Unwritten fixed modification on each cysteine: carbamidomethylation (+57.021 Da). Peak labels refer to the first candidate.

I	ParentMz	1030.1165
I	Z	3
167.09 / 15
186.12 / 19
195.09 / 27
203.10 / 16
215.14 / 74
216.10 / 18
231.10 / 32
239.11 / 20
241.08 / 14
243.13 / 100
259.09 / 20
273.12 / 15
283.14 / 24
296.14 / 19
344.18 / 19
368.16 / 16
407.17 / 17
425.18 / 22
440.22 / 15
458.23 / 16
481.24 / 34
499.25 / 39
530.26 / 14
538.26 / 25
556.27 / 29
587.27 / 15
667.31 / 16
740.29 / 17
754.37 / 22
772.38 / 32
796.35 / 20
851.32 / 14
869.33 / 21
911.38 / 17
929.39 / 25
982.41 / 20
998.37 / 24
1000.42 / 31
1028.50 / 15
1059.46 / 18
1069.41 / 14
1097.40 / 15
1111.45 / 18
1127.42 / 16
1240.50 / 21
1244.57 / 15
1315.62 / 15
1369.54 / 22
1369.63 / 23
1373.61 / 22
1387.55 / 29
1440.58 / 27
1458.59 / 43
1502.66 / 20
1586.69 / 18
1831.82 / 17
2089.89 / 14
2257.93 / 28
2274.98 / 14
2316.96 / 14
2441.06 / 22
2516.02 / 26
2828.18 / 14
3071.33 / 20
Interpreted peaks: internal GH-28 167.09 | internal GK 186.12 | internal GH 195.09 | internal ET-28 203.10 | a2 215.14 | internal TN 216.10 | internal ET 231.10 | internal HT 239.11 | internal EE-18 241.08 | b2 243.13 | internal EE 259.09 | internal TNG 273.12 | internal GHT 296.14 | b3 344.18 | internal HTE 368.16 | internal EGHT 425.18 | b4-18 440.22 | b4 458.23 | y4-18 481.24 | y4 499.25 | y5-18 538.26 | y5 556.27 | y6-18 667.31 | b7-18 754.37 | b7 772.38 | y7-18 796.35 | y8-18 911.38 | y8 929.39 | y9-18 982.41 | y9 1000.42 | b11 1028.50 | y10-18 1111.45 | y11-18 1240.50 | b13 1244.57 | y12-18 1369.54 | b14 1373.61 | y12 1387.55 | y13-18 1440.58 | y13 1458.59 | b15 1502.66 | y14 1586.69 | b22 2274.98 | y22 2316.96 | b27 2828.18
ID: LETNGKEGAGASEEEKAEEEADEEGHTEL (99%)
Modified residues: none; Chemical formula: C124H194N34O58; Theoretical neutral mass: 3087.3276 Da; Precursor mass error: +0.0 ppm; Cleavages seen: 16 of 28; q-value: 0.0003; Taxon: Caenorhabditis elegans; Measured neutral mass: 3087.328 Da

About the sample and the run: The sample analysed here came from Caenorhabditis elegans. Experimental condition: strain: syp-4::ha(ie29); gfp::cosa-1(meIs8); genotype: HA-tagged SYP-4, GFP-tagged COSA-1; material: meiotic nuclei from germline; time: young adult (48 hours after L1); medium: peptone-enriched nematode growth medium with E. coli OP50; treatment: bait: anti-HA antibody (SYP-4::HA); extract: anti-HA immunoprecipitation, in-gel digestion. Digested with chymotrypsin.